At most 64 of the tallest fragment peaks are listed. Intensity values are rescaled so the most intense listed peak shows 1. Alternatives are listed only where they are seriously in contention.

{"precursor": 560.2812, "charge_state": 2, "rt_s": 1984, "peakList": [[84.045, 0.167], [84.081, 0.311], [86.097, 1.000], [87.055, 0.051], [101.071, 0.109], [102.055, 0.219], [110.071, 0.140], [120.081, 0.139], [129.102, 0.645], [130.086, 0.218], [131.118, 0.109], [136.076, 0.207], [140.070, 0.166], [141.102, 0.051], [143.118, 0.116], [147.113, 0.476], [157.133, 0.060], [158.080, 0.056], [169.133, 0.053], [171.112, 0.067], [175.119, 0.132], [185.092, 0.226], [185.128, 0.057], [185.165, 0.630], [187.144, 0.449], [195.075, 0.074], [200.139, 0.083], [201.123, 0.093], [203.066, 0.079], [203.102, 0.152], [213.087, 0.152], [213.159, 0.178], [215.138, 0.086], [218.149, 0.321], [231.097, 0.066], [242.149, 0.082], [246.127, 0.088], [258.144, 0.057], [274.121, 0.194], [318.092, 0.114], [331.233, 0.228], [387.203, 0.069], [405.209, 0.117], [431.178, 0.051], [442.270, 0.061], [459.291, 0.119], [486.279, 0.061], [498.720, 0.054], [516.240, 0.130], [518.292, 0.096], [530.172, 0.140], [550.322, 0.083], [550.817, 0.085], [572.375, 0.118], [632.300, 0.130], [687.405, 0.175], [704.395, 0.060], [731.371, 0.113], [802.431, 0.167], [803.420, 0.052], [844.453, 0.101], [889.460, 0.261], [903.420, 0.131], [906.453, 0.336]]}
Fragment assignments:
84.045 imm(E-H2O)
84.081 imm(K-NH3)
86.097 imm(L/I)
101.071 imm(Q)
102.055 a1
129.102 y1-H2O
130.086 y1-NH3
147.113 y1
200.139 y2-H2O
201.123 y2-NH3
203.102 a2
213.087 b2-H2O
218.149 y2
231.097 b2
318.092 int(SDD)
331.233 y3
431.178 int(SDDL)
459.291 y4
530.172 b5-H2O
572.375 y5
687.405 y6
802.431 y7
889.460 y8
ID: ETSDDLQLAK [99%]
PTMs: none
Share of listed intensity explained: 51%
Protein: Laminin subunit beta-2 (100123956, A0A7M7H7N2)
Neutral mass: 1118.548 Da

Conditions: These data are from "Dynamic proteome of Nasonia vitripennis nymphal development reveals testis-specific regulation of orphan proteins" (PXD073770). The sample was prepared from Nasonia vitripennis. Digestion protease: trypsin. The mass spectrometer used for acquisition was Q Exactive HF.